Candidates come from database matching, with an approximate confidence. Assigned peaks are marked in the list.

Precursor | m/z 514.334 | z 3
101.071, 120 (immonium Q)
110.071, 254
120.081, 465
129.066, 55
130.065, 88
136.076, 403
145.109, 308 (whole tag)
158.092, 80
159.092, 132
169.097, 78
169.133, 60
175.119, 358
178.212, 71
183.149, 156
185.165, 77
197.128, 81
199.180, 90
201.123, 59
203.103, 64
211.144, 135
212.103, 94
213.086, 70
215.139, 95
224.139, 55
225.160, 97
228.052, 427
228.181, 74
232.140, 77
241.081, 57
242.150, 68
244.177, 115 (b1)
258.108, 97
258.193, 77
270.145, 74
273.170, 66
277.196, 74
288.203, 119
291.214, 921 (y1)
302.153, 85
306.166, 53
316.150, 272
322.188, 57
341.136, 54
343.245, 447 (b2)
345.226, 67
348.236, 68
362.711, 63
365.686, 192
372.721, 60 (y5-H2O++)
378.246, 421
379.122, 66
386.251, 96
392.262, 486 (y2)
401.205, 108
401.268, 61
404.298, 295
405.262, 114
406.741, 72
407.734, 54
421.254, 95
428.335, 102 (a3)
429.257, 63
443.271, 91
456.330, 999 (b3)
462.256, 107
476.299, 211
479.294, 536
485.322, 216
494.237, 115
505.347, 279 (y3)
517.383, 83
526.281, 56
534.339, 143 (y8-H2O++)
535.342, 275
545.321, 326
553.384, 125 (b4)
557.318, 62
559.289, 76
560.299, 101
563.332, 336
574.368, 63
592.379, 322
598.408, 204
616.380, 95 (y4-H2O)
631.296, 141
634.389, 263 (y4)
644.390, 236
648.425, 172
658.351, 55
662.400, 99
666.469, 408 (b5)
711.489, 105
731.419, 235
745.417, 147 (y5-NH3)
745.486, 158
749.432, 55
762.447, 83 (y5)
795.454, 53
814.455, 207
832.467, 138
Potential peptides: {"(itraq4)-VVIPLLQELTK(itraq4)": "99%"}
Elemental formula: C67[13C]6H129N15[15N]2O18; Calculated mass: 1539.9844 Da; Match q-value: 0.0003; Source protein: WD repeat-containing protein 43 (Wdr43, Q6ZQL4); Residues: 499-509; Organism: Mus musculus; Neutral mass: 1539.980 Da; Residues the ladder does not order: none

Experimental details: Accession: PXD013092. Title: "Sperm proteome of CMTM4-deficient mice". Sample source (organism): Mus musculus. Sample details: material: sperm; itraq mix: Cmtm4 knockout and wild type. The protease used was trypsin. Measured on Q Exactive.